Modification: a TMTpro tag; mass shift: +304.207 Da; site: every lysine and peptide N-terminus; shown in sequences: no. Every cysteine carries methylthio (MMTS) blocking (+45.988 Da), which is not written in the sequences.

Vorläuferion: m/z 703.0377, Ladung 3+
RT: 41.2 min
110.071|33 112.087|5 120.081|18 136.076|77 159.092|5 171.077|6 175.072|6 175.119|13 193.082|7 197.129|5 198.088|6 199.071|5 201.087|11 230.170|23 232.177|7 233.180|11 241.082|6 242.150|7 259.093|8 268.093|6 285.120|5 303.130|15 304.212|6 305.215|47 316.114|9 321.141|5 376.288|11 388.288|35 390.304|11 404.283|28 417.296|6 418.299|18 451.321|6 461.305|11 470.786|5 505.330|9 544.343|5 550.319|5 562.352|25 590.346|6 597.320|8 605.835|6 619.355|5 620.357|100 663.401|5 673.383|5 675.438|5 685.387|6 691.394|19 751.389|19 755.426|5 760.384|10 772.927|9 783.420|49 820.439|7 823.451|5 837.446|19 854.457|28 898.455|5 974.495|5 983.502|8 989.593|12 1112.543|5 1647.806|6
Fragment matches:
193.082	y2 +SS
321.141	y3 +Q
404.283	b1 +V
505.330	b2 +T
620.357	b3 +D
783.420	b4 +Y
854.457	b5 +A
983.502	b6 +E
1112.543	b7 +E
772.927	b8 2+ +K
837.446	b9 2+ +E
175.072	y2-H2O
303.130	y3-H2O
376.288	a1
755.426	a4
201.087	internal AE
241.082	internal EE-H2O
242.150	internal IQ
259.093	internal EE
544.343	internal EK-H2O
562.352	internal EK
673.383	internal EEK-H2O
675.438	internal KEI
691.394	internal EEK
820.439	internal EEKE
136.076	Y immonium
305.215	whole tag
Interpretation: VTDYAEEKEIQSS
Est. probability: 0.99
Also possible: none
Monoisotopic mass: 2106.0978 Da; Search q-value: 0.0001; Organism: Homo sapiens; Precursor neutral mass: 2106.091 Da; Stretches of unproven order: none

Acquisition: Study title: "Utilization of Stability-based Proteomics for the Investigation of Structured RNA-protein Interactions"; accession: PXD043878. Sample species: Homo sapiens. Sample conditions: strain: LNCaP; material: nuclear lysate. Protein cleavage by trypsin. The measurements used Orbitrap Exploris 480 as the mass spectrometer and HCD for fragmentation.